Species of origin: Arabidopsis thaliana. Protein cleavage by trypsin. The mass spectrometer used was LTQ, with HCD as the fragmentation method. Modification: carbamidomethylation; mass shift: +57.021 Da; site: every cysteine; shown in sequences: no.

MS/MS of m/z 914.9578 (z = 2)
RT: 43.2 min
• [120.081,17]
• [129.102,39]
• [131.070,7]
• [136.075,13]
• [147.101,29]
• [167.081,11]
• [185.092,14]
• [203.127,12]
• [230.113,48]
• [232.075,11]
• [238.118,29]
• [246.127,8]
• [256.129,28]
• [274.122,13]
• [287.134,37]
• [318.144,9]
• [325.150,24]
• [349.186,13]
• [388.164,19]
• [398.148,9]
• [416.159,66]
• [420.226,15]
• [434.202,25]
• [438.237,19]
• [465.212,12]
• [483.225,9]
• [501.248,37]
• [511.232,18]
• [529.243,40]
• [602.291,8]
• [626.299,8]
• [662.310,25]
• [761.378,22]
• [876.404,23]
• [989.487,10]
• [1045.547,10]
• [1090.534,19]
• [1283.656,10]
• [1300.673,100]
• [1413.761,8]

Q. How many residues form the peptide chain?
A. Its length is 17 residues.

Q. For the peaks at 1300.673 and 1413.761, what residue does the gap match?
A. The gap amounts to 113.088; the matching residue is leucine or isoleucine (L/I) at residue mass 113.084.

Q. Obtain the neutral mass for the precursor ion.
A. Using (m/z − 1.00728) × 2, the mass is 1827.901 Da.

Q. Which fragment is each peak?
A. 662.31 y6; 761.38 y7 +V; 876.40 y8 +D; 989.49 y9 +I; 1090.53 y10 +T; 1300.67 y12 +PI; 1413.76 y13 +L; 185.09 b2 +PS; 256.13 b3 +A; 416.16 b4 +C; 529.24 b5 +L; 626.30 b6 +P; 129.10 y1-H2O; 1283.66 y12-NH3; 167.08 b2-H2O; 238.12 b3-H2O; 398.15 b4-H2O; 511.23 b5-H2O; 388.16 a4; 501.25 a5; 232.08 internal-AC; 246.13 internal-CL-CO; 274.12 internal-CL

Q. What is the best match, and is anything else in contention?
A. PSACLPITIDVGTNNEK (confident)

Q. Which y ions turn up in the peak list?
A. y6, y7, y8, y9, y10, y12 and y13.

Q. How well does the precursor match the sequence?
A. With a calculated m/z of 914.9591, the error comes to -1.4 ppm.

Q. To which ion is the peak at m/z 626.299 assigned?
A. At m/z 626.299: b6, corresponding to the first 6 residues (PSACLP), charge 1+.

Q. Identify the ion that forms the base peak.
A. m/z 1300.673 is assigned as y12, that is, the last 12 residues (PITIDVGTNNEK), charge 1+.